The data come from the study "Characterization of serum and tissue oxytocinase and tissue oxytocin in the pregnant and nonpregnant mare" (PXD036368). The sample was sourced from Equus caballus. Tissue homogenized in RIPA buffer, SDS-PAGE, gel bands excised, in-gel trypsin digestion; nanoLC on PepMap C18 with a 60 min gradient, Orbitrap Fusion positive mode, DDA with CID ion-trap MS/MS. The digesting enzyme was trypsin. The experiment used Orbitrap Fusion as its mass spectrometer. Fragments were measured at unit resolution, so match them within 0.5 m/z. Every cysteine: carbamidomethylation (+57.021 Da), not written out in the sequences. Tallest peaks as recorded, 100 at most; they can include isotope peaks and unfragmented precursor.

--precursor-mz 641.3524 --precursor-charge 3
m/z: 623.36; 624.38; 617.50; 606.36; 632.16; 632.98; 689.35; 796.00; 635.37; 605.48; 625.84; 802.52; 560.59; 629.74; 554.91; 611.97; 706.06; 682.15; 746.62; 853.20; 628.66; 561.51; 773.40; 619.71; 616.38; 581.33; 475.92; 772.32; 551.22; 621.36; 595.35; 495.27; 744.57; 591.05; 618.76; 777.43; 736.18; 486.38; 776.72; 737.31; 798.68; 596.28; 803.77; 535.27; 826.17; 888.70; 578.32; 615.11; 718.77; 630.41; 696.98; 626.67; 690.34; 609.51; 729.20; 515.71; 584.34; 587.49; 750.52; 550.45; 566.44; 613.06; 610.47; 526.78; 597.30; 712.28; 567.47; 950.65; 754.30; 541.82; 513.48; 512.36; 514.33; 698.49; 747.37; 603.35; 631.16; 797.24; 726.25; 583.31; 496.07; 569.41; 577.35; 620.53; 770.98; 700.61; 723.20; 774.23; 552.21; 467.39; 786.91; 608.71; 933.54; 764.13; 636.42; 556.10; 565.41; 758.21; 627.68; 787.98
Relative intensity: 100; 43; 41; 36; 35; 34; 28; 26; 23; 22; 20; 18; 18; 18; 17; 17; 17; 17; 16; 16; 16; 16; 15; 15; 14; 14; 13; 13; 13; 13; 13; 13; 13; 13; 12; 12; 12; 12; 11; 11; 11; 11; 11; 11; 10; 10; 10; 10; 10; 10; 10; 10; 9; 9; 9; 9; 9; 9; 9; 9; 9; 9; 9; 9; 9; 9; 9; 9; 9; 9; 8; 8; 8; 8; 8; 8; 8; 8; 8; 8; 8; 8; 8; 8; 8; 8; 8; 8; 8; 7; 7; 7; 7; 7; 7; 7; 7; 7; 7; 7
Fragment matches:
mz,ion
689.35,y6
802.52,y7 +I
933.54,y8 +M
467.39,y8++
706.06,y13++
512.36,b5
617.50,b12++
682.15,b13++ +E
746.62,b14++ +E
853.20,b16++ +VN
888.70,b17++ +A
690.34,y6 iso1
Proposed sequence: GVNKLPPPSVMIEEVNAK
Certainty: very high
Not ruled out: none found
Mods: none; Monoisotopic mass: 1921.0343 Da; Mass error: +0.6 ppm; Matched intensity: 15%; Bond coverage: 8 of 17; From protein: Dimethylaniline monooxygenase [N-oxide-forming] (FMO1, A0A3Q2H2F7); Location: 395-412; Organism: Equus caballus